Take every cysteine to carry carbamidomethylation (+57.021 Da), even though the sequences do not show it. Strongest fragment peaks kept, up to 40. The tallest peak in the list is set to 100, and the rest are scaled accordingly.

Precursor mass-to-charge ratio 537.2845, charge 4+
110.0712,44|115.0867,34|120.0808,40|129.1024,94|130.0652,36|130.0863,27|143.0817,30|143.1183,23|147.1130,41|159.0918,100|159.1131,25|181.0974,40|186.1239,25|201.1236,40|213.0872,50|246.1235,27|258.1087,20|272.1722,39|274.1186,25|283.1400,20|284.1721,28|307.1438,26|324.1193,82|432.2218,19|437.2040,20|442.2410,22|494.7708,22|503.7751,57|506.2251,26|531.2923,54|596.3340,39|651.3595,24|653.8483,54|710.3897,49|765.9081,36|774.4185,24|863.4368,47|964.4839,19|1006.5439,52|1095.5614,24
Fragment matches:
y1 +K: 147.1130
y2 +H: 284.1721
y4 +SA: 442.2410
y9: 1006.5439
y9²⁺: 503.7751
y11²⁺ +GK: 596.3340
y12²⁺ +D: 653.8483
y13²⁺ +L: 710.3897
y14²⁺ +Q: 774.4185
b2 +PD: 213.0872
y1-H2O: 129.1024
y1-NH3: 130.0863
y9-H2O²⁺: 494.7708
y14-NH3²⁺: 765.9081
internal GK: 186.1239
internal LS: 201.1236
internal SW-CO: 246.1235
internal SW: 274.1186
imm H: 110.0712
imm W: 159.0918
Assignment: PDLSWQLDGKPVRPDSAHK (confidence 0.99)
PTMs: none; Formula: C95H148N28O29; Calculated mass: 2145.0967 Da; Error: +5.7 ppm; Cleavages seen: 9 of 18; Protein match: Palladin (PALLD, Q8WX93); Species: Homo sapiens; Order taken from the database: P1-D2, L3-W5, G9-K10, P11-D15, S16-A17

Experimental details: In terms of species, the sample is from Homo sapiens. Experimental condition: clinical group: histologically normal; time: adult; material: urinary bladder; extract: basic reversed-phase peptide fractionation; method: basic reversed-phase fractionation, LTQ Orbitrap Elite; fraction: 22. How were the ions fragmented? By HCD.